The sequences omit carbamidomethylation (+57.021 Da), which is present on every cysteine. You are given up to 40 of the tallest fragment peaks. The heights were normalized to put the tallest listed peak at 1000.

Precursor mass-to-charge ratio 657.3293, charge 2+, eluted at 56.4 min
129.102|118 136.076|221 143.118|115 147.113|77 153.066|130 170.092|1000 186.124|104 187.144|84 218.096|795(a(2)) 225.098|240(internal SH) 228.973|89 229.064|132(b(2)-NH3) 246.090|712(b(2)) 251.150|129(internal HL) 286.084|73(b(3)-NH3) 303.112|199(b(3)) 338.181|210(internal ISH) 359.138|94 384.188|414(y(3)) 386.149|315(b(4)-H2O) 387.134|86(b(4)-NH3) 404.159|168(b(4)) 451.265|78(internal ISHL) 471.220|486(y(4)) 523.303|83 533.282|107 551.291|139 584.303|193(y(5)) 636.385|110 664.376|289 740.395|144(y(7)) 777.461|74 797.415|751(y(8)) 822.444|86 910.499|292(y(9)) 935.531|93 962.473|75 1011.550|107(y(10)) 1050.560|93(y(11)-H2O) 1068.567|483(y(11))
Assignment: NMGTIGGVISHLD
Assignment confidence: 0.99
PTMs: none
Formula: C55H92N16O19S
Calculated monoisotopic mass: 1312.6445 Da
Bonds covered: 8 of 12
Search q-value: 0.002
Measured neutral mass: 1312.644 Da
Order taken from the database: N1-M2, G7-V8, H11-D13

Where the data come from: Recorded for this sample: organism: Metallosphaera javensis and Candidatus Micrarchaeota ARM-1; material: whole cells; treatment: co-culture with symbiont ARM-1. Protease: trypsin. The peptide ions were fragmented by HCD; the mass spectrometer was Orbitrap Exploris 480.